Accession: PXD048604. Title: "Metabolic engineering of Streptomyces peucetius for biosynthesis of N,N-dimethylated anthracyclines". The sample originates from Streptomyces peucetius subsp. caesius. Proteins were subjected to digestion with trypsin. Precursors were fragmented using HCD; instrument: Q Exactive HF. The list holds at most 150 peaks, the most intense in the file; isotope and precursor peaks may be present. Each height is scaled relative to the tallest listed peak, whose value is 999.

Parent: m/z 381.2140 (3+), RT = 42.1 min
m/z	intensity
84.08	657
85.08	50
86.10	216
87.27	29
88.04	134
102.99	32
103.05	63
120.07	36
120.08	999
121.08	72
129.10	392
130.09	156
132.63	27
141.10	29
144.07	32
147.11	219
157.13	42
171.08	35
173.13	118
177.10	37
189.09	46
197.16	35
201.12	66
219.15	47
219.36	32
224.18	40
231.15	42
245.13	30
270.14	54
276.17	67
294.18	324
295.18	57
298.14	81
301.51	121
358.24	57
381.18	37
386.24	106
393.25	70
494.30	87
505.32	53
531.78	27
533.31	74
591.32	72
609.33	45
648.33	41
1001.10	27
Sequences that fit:
1. KLSGFDTVFK - 99%
Modified residues: none; Formula: C54H84N12O15; Mass error: +2.0 ppm; Intensity explained: 82%; Bonds covered: 6 of 9; Residues whose order the peaks leave open: K1-G4
Peaks accounted for: 120.08 imm F, 84.08 imm K-NH3, 129.10 y1-H2O, 294.18 y2, 147.11 y1, 86.10 imm L/I, 130.09 y1-NH3, 88.04 imm D, 173.13 internal-LS-CO, 386.24 b4, 494.30 y4, 533.31 b5, 121.08 imm F M+1, 591.32 y5-H2O, 393.25 y3, 276.17 y2-H2O, 201.12 internal-LS, 295.18 y2 M+1, 358.24 a4, 505.32 a5, 85.08 imm K-NH3 M+1, 609.33 y5, 648.33 b6, 224.18 b2-H2O